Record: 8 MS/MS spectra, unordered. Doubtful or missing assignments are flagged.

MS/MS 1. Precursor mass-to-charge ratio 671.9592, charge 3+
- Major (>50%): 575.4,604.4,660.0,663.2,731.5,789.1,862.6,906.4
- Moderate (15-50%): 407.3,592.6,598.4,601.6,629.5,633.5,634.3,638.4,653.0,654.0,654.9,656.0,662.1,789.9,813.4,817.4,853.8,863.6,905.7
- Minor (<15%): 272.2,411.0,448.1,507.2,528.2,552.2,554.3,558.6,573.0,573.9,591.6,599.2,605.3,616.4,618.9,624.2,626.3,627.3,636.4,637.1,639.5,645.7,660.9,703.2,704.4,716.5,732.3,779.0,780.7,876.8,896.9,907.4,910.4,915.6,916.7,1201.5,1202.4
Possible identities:
* DSSFDWENHGNGLQNHR selected as M+1	very strong, 99%
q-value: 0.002 | Protein: Pyrrolo-quinoline quinone repeat domain-containing protein (KP509_25G031900, A0A8T2RNY8)
Marked peaks:
272.2	b3-H2O
448.1	y8++
552.2	b5
554.3	y4
573.9	y10++
575.4	y14+++
604.4	y15+++
629.5	y11-H2O++
633.5	y16+++
636.4	b11-H2O++
638.4	y11++
645.7	b11++
731.5	y12++
789.1	y13++
862.6	y14++
906.4	y15++

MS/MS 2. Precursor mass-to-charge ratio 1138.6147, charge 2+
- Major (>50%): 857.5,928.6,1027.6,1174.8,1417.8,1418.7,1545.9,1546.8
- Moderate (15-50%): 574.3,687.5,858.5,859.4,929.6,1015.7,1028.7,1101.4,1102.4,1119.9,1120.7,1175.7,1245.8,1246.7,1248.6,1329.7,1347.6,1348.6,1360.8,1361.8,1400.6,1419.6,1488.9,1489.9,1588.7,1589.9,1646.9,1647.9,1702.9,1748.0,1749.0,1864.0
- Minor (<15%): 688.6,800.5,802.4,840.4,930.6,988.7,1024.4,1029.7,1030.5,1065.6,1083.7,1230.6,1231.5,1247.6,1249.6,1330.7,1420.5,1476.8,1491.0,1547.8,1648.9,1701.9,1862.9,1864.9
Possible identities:
* VEAIDTTGAGDAFVAGILSQLVK selected as M+1	very strong, 99%
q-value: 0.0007 | Protein: fructokinase (KP509_12G042500, A0A8T2TL62)
Marked peaks:
574.3	y5
687.5	y6
688.6	y6 iso1
800.5	y7
840.4	b9-H2O
857.5	y8
928.6	y9
929.6	y9 iso1
988.7	y20++
1027.6	y10
1028.7	y10 iso1
1030.5	b11
1101.4	b12
1174.8	y11
1175.7	y11 iso1
1230.6	b13-H2O
1231.5	b13-H2O iso1
1245.8	y12
1246.7	y12 iso1
1248.6	b13
1249.6	b13 iso1
1329.7	b14-H2O
1330.7	b14-H2O iso1
1347.6	b14
1348.6	b14 iso1
1360.8	y13
1400.6	b15-H2O
1417.8	y14
1418.7	b15
1419.6	b15 iso1
1488.9	y15
1489.9	y15 iso1
1545.9	y16
1546.8	y16 iso1
1588.7	b17
1589.9	b17 iso1
1646.9	y17
1647.9	y17 iso1
1701.9	b18
1748.0	y18
1749.0	y18 iso1
1862.9	y19

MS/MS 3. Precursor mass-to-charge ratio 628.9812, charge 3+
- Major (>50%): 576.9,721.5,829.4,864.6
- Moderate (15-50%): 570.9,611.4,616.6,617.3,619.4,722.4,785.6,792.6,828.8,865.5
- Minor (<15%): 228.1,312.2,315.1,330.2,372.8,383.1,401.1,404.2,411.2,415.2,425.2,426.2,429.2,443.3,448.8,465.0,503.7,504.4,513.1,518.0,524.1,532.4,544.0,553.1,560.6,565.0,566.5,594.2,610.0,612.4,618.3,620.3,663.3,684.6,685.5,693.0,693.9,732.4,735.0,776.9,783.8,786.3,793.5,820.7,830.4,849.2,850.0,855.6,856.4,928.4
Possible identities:
* GVASQGYGTGYVKPDTGAR selected as M+1	very strong, 99%
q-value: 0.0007
Marked peaks:
315.1	b4
404.2	y4
425.2	b5-H2O
443.3	b5
532.4	y10++
553.1	y16+++
570.9	b12++
576.9	y17+++
611.4	y12++
663.3	b7
693.0	y13++
721.5	y14++
785.6	y15++
828.8	y16++
864.6	y17++

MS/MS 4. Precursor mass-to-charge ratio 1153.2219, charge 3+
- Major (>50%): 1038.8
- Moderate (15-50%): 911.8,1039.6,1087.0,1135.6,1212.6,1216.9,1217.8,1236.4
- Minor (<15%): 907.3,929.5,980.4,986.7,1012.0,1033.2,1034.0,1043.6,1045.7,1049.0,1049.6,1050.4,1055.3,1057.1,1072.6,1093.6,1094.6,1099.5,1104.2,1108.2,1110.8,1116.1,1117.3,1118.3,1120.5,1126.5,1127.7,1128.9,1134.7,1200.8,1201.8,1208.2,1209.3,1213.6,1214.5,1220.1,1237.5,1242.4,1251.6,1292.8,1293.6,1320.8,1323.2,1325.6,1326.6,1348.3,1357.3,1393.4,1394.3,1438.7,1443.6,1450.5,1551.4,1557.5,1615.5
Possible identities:
* LLESDWEIGYNAM(ox)NDKYENLLETGVIDPAK selected as M+1	moderate, 80%
Marked peaks:
929.5	y9
1043.6	b9
1126.5	y20++
1236.4	y22++
1348.3	y24-H2O++
1357.3	y24++
1551.4	y27++

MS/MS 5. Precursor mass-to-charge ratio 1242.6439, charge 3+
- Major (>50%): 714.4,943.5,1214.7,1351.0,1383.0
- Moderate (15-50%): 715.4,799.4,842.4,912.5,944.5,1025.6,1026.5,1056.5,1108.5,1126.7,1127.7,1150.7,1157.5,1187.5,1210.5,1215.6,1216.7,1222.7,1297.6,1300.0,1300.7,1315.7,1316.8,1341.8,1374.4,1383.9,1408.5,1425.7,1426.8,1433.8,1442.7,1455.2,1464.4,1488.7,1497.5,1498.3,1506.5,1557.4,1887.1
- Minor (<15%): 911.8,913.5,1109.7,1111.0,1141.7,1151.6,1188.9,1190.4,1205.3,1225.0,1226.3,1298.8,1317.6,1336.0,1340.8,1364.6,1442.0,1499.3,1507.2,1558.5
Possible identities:
* AVELASEVLLTNGQPIEDASVSSVTGTITQPDAAAAAK selected as M+1	moderate, 80%
* AVELASEVLLTN(deam)GQPIEDASVSSVTGTITQPDAAAAAK	very weak, 10%
Protein: Lipocalin/cytosolic fatty-acid binding domain-containing protein (KP509_39G013900, A0A8T2PZC0)
Marked peaks (top candidate):
714.4	y8
715.4	y8 iso1
799.4	b8
842.4	y9
912.5	b9
913.5	b9 iso1
943.5	y10
944.5	y10 iso1
1025.6	b10
1026.5	b10 iso1
1056.5	y11
1108.5	b11-H2O
1126.7	b11
1127.7	b11 iso1
1141.7	y24-H2O++
1150.7	y24++
1157.5	y12
1214.7	y13 or y25++
1222.7	b12-H2O
1297.6	b13
1315.7	y14
1316.8	y14 iso1
1341.8	y28-H2O++
1351.0	y28++
1383.0	b28-H2O++
1425.7	b14
1426.8	b14 iso1
1497.5	b30-H2O++
1506.5	b30++

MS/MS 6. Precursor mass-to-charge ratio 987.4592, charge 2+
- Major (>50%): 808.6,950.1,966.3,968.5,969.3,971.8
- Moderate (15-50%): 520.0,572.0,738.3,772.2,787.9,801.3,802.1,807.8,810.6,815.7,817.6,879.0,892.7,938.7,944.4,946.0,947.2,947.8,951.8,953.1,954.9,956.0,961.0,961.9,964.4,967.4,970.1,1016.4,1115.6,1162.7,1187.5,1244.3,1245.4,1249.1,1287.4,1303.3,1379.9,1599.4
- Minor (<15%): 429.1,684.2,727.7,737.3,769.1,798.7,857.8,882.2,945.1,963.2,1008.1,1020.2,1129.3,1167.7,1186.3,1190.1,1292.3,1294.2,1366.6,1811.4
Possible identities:
* N(deam)GGINTETGYPYVSGTGSAK	very weak, 20%
* NGGIN(deam)TETGYPYVSGTGSAK	very weak, 10%
Marked peaks (top candidate):
429.1	a5
520.0	y6
966.3	y10
967.4	y10 iso1
1008.1	b10
1129.3	y11
1186.3	y12
1287.4	y13

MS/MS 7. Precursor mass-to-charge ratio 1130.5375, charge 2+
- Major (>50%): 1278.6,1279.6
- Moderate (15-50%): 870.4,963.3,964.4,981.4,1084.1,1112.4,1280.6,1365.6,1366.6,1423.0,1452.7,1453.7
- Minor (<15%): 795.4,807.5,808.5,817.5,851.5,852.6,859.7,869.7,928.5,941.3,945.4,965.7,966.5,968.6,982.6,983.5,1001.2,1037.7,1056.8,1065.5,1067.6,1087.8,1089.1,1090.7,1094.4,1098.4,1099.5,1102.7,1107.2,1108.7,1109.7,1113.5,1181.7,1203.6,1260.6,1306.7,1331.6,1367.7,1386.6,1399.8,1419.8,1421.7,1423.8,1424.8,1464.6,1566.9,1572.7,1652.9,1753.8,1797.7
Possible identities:
* FPSSSTSLSSPPSSDSFVSDLK selected as M+1	very strong, 99%
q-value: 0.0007 | Protein: Uncharacterized protein (KP509_06G038300, A0A8T2UJI7)
Marked peaks:
795.4	y7
807.5	b8
963.3	b10-H2O
964.4	y19++ or b10-NH3
981.4	b10
1056.8	y21++
1067.6	y10-NH3
1181.7	y11
1260.6	y12-H2O
1278.6	y12
1279.6	y12 iso1
1331.6	b14-H2O
1365.6	y13
1366.6	y13 iso1
1452.7	y14
1453.7	y14 iso1
1464.6	b15
1652.9	y16
1753.8	y17
1797.7	b18

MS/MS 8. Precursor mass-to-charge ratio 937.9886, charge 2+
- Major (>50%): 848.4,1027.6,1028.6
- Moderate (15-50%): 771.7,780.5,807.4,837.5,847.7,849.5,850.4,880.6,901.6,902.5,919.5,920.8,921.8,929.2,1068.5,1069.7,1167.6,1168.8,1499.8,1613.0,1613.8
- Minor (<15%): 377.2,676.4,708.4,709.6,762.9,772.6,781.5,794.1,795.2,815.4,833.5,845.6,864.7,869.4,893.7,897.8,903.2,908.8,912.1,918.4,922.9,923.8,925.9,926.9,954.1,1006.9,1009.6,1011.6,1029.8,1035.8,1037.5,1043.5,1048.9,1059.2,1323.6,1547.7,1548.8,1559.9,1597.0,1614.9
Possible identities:
* LTLPPGEVGYPGGIFNPF	strong, 90%
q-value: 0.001 | Protein: Chlorophyll a-b binding protein, chloroplastic (KP509_33G037200, A0A8T2QNN7)
Marked peaks:
377.2	y3
676.4	y6-H2O
708.4	b7
807.4	b8
848.4	y8
849.5	y8 iso1
929.2	parent-H2O++
1009.6	b10-H2O
1011.6	y9
1027.6	b10
1028.6	b10 iso1
1068.5	y10
1167.6	y11
1168.8	y11 iso1
1323.6	a14
1547.7	y15
1548.8	y15 iso1
1613.0	b16
1613.8	b16 iso1

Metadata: The origin of the sample is Ceratopteris richardii. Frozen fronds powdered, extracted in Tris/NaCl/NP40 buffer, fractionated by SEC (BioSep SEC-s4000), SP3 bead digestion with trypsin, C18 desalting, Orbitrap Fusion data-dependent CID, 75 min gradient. Digestion: trypsin. The instrument used was Orbitrap Fusion. Low-resolution MS/MS; allow 0.5 m/z on fragment masses.